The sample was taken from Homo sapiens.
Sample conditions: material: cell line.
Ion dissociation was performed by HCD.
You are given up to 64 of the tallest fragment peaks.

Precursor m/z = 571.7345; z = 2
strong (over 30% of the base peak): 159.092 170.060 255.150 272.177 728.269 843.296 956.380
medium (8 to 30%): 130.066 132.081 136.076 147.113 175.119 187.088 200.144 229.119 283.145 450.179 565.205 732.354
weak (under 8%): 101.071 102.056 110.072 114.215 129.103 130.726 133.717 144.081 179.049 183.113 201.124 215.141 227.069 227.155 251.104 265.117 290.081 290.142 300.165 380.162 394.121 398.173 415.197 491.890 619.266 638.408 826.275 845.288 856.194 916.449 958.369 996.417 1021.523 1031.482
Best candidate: WLDYDC(cam)DR
Match confidence: very strong
Calculated mass: 1141.4499 Da; Matched intensity: 61%; From protein: MTOR-associated protein MEAK7 (MEAK7, Q6P9B6); Order taken from the database: C6-D7
What each peak is: y6 (843.296), imm W (159.092), a2 (272.177), y7 (956.380), y5 (728.269), imm Y (136.076), y3 (450.179), y1 (175.119), y4 (565.205), internal LD (229.119), internal LD-CO (201.124), y6-NH3 (826.275), b3 (415.197)